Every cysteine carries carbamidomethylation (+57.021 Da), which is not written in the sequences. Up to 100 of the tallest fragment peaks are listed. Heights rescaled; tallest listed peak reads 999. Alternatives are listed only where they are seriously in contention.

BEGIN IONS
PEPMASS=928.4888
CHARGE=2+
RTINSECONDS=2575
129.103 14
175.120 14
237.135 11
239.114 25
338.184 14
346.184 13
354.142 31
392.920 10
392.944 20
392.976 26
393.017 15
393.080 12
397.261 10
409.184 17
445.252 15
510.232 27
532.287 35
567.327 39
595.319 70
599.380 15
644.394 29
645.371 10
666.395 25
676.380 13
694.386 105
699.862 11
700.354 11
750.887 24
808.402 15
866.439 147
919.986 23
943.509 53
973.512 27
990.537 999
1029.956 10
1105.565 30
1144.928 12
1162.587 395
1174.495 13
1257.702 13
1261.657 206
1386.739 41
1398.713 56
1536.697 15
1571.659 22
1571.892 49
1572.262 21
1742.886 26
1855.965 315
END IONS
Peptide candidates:
* LKDTHVGDPFTLSVGNR (confidence 99%)
Modifications: none; Formula: C81H130N24O26; Theoretical neutral mass: 1854.9588 Da; Cleavages seen: 11 of 16; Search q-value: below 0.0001; Observed mass: 1854.963 Da; Order not fixed by the main ion series: K2-T4, P9-T11, G15-N16
Peak assignments: 990.537 -> y9+, 1162.587 -> y11+, 1855.965 -> parent+, 1261.657 -> y12+, 866.439 -> b8+, 694.386 -> b6+, 595.319 -> b5+, 1398.713 -> y13+, 567.327 -> a5+, 532.287 -> y5+, 354.142 -> int(DTH), 1105.565 -> y10+, 973.512 -> y9-NH3+, 1742.886 -> y16+, 666.395 -> a6+, 239.114 -> int(TH), 409.184 -> int(HVGD), 445.252 -> y4+, 175.120 -> y1+, 338.184 -> int(THV), 346.184 -> y3+, 676.380 -> b6-H2O+, 699.862 -> y13++, 237.135 -> int(HV), 645.371 -> y6+

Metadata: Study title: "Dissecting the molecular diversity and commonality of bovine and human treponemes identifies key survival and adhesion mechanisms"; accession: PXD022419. Sample conditions: organism: Treponema phagedenis; material: cell pellet. Digestion protease: trypsin. Acquired on Q Exactive.